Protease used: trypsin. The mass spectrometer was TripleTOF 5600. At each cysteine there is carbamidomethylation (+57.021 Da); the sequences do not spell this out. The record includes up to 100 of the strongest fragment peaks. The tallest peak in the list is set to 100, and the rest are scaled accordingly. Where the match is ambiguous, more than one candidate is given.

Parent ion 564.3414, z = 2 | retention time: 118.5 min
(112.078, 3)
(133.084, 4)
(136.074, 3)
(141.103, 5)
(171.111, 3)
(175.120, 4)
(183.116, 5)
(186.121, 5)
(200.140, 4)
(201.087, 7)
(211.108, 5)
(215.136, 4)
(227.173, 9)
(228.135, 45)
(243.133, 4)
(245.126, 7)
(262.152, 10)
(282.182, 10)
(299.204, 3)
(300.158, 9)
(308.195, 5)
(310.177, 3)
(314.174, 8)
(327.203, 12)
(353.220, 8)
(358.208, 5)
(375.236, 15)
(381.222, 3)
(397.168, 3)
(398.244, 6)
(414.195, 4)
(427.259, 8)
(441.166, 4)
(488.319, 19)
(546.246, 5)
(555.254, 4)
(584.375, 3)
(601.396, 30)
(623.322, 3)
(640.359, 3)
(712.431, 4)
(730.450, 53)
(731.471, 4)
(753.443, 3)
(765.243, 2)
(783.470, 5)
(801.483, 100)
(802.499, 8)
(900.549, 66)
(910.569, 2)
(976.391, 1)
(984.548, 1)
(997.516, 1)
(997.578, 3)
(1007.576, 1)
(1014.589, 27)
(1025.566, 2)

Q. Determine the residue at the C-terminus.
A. The residue is arginine (R).

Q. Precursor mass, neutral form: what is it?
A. First m/z − 1.00728, then × 2: 1126.668 Da.

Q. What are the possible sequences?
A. INVAELLLSR
Certainty: 0.99

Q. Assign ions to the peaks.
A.
171.111  VA internal
175.120  y1
200.140  a2
201.087  AE internal
211.108  b2-NH3
228.135  b2
243.133  EL internal
245.126  y2-NH3
262.152  y2
299.204  a3
300.158  VAE internal
310.177  b3-NH3
314.174  AEL internal
327.203  b3
358.208  y3-NH3
375.236  y3
398.244  b4
488.319  y4
584.375  y5-NH3
601.396  y5
640.359  b6
712.431  y6-H2O
730.450  y6
753.443  b7
783.470  y7-H2O
801.483  y7
900.549  y8
997.578  y9-NH3
1014.589  y9

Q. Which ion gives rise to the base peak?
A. m/z 801.483 corresponds to y7, i.e. the last 7 residues (AELLLSR), charge 1+.

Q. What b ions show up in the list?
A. b2, b3, b4, b6 and b7.